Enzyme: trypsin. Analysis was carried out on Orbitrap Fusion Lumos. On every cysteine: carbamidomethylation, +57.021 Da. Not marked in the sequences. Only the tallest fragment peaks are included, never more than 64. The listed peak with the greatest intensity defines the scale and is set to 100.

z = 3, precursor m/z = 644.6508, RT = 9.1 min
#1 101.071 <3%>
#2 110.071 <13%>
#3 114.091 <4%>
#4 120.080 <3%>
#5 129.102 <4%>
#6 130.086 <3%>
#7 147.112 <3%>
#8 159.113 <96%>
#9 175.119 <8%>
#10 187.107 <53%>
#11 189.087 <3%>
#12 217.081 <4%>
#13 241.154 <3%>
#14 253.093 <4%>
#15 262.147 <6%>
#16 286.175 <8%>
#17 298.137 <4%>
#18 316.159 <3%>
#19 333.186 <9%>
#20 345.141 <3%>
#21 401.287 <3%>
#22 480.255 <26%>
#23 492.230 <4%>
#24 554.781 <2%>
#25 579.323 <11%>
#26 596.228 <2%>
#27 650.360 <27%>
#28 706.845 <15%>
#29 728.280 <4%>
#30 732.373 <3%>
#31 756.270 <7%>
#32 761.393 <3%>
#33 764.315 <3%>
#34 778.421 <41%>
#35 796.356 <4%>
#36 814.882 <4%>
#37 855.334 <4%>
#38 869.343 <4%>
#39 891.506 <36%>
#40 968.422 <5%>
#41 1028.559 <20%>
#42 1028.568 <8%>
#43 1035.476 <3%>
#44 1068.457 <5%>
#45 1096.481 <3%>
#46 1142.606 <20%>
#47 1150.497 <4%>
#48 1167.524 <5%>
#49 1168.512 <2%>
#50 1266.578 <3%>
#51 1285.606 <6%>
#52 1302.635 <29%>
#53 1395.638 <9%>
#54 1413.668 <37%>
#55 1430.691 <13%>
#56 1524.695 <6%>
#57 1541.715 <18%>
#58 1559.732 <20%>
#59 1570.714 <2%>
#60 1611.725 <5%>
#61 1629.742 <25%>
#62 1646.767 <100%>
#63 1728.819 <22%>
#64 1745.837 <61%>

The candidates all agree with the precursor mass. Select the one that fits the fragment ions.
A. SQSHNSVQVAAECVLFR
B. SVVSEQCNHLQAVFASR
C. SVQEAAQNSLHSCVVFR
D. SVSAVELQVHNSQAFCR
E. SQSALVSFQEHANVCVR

Answer: B
Matched ions (b and y): 1 for A, 17 for B, 3 for C, 3 for D and 2 for E.

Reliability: very strong
Annotation: 1646.767 [y14] | 159.113 [a2] | 1745.837 [y15] | 187.107 [b2] | 778.421 [y7] | 1413.668 [y12-NH3] | 891.506 [y8] | 1302.635 [y11] | 650.360 [y6] | 480.255 [y4] | 1629.742 [y14-NH3] | 1728.819 [y15-NH3] | 1028.559 [y9] | 1142.606 [y10] | 1559.732 [y13] | 1541.715 [y13-H2O] | 706.845 [y12-H2O++] | 110.071 [Imm-H] | 1430.691 [y12] | 579.323 [y5] | 333.186 [y3] | 175.119 [y1] | 286.175 [b3] | 262.147 [y2] | 1285.606 [y11-NH3] | 814.882 [y14-H2O++] | 217.081 [SE internal] | 189.087 [SE-CO internal] | 761.393 [y7-NH3] | 101.071 [Imm-Q] | 345.141 [SEQ internal] | 120.080 [Imm-F] | 316.159 [y3-NH3]